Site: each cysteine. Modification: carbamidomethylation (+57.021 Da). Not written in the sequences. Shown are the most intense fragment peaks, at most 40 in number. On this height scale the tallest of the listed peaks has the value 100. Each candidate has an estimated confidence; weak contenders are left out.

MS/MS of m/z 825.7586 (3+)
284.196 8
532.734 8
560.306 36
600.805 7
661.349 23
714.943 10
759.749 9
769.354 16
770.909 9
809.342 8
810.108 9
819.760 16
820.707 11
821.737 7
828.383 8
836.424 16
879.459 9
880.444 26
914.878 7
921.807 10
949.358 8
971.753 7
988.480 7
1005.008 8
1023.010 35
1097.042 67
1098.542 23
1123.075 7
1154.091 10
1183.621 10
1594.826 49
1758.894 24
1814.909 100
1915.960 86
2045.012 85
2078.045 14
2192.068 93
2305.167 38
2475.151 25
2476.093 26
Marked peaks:
- 284.196: b(3)
- 560.306: b(5)
- 661.349: b(6)
- 819.760: prec-H2O³⁺
- 836.424: y(8)
- 879.459: y(17)²⁺
- 1023.010: y(20)²⁺
- 1183.621: y(11)
- 1594.826: y(16)
- 1814.909: y(18)
- 1915.960: y(19)
- 2045.012: y(20)
- 2192.068: y(21)
- 2305.167: y(22)
Candidates, best first: {"AVIFETGYGPSGLPHLGTFGEVAR": "highly likely, 90%"}
Elemental formula: C114H171N29O33; Monoisotopic mass: 2474.2594 Da; Share of listed intensity explained: 62%; Backbone bonds with an ion: 9 of 23; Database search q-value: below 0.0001; Residues the ladder does not order: A1-V2, G9-L13, P14-L16, G17-R24

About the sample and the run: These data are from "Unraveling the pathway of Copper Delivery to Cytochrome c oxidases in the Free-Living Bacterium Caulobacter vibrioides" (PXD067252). The biological material was derived from Caulobacter vibrioides NA1000. Conditions of this sample: strain: NA1000; material: whole cells. Cleaved with trypsin. Spectra from timsTOF Pro.